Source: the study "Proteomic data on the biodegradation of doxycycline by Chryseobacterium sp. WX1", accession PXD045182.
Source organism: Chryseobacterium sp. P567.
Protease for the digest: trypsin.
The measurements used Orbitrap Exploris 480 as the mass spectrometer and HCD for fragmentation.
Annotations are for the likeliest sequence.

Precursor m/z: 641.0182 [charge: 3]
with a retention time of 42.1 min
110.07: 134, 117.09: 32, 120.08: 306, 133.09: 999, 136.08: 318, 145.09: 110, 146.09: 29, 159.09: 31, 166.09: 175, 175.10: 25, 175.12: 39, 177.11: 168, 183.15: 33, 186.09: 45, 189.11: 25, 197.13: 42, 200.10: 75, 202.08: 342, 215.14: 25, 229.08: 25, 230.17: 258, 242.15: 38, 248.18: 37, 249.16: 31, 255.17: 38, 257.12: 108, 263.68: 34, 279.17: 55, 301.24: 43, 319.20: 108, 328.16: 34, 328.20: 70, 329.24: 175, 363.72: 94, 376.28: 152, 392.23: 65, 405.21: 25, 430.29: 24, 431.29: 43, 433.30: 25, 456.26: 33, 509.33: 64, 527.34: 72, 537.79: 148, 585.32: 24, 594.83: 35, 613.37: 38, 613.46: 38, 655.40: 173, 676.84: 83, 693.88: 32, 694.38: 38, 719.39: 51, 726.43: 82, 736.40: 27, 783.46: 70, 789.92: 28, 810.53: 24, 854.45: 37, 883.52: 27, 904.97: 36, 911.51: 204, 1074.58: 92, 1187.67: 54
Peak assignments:
- 166.09: y1
- 279.17: y2
- 329.24: b1
- 527.34: b3
- 655.40: b4
- 726.43: b5
- 783.46: b6
- 911.51: b7
- 1074.58: b8
- 1187.67: b9
- 509.33: b3-H2O
- 301.24: a1
- 883.52: a7
- 200.10: int. AGA
- 257.12: int. QAG
- 328.16: int. QAGA
- 405.21: int. QYL
- 120.08: imm(F)
- 136.08: imm(Y)
- 230.17: intact tag
Possible peptides:
1. (tmt)-VPTQAGQYLQAGAQLF [confident]
Modifications: a TMT 6/10/11-plex tag on the N-terminus; Precursor mass error: +1.0 ppm; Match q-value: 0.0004; Observed mass: 1920.033 Da